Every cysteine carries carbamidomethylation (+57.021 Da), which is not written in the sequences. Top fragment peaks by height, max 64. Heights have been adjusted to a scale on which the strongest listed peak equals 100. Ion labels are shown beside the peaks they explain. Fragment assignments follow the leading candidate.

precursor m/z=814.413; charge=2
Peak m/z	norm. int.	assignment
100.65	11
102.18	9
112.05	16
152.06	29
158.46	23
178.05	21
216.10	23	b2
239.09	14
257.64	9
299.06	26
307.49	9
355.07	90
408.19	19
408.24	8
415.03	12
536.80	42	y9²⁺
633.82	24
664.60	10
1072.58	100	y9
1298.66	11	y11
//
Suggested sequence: TNNPEPGFQLINQR
Match confidence: low, 60%
Alternatives: something else, low, 40%
Measured neutral mass: 1626.811 Da

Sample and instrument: The biological material was derived from Escherichia coli. The sample: strain: chi1488 (minicell-producing); material: minicells (cell poles); extract: anti-GFP pull-down of MS2-GFP-bound RNA, on-bead tryptic digest. Digest: trypsin. Instrument: Q Exactive Plus. Note that fragments of known charge are reported as if singly charged.